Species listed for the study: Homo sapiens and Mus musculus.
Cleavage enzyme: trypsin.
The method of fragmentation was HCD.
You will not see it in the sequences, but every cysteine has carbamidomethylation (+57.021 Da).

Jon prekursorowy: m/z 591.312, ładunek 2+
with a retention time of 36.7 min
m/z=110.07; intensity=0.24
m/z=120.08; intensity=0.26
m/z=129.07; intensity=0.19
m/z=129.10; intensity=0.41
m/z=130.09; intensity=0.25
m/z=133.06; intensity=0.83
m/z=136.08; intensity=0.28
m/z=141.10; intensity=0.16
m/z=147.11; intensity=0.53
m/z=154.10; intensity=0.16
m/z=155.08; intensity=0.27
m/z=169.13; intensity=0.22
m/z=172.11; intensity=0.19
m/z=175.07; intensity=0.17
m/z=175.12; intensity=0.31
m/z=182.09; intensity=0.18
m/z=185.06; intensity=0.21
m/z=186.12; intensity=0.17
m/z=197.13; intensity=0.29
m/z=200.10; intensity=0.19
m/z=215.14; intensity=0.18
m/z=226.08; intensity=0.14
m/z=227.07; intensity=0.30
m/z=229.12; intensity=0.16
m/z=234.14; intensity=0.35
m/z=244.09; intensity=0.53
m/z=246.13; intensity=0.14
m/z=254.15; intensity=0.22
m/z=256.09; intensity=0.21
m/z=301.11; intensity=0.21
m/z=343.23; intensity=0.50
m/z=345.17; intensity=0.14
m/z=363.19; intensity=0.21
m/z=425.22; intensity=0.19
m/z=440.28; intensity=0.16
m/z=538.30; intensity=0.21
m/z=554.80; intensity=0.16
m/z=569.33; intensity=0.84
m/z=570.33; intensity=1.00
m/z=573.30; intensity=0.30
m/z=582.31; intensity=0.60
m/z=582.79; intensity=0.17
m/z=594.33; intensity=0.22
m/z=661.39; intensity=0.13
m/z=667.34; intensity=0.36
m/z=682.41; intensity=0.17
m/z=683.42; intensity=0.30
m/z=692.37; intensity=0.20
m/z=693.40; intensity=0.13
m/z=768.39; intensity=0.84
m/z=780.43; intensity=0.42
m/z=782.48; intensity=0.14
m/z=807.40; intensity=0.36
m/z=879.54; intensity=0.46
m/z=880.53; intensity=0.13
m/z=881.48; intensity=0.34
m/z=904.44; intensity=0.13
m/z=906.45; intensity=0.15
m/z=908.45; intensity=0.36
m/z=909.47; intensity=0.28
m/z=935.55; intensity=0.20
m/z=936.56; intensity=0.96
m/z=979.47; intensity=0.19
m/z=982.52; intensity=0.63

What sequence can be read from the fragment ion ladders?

Taking the precursor at m/z 591.312 with its charge of 2+, we get a neutral mass of 1180.609 Da.

y series, read from the C-terminus, starting from water plus a proton (19.018):
y1 175.12: +156.10 = R
y3 425.22: +250.10 = maybe S + Y; order not shown
y4 538.30: +113.08 = L/I
y5 667.34: +129.04 = E
y6 768.39: +101.05 = T
y7 881.48: +113.09 = L/I
y8 982.52: +101.04 = T
Taking the last y ion from MH+ leaves 199.10 = maybe A + Q; order not shown

Combined: (199.10 Da)TLTEL(250.10 Da)R. These steps give only the mass of each gap. Mass does not tell L from I, so L stands for either.

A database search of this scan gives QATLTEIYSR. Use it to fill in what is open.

QA weighs 199.096, for the gap of 199.10.
YS weighs 250.095, for the gap of 250.10.
The peptide's calculated mass is 1180.609 Da.

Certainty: secure, 99%
Matched peaks:
  136.08 immonium Y
  172.11 a2
  175.12 y1
  182.09 b2-18
  200.10 b2
  425.22 y3
  538.30 y4
  582.31 parent-18^2
  582.79 parent-17^2
  667.34 y5
  768.39 y6
  881.48 y7
  982.52 y8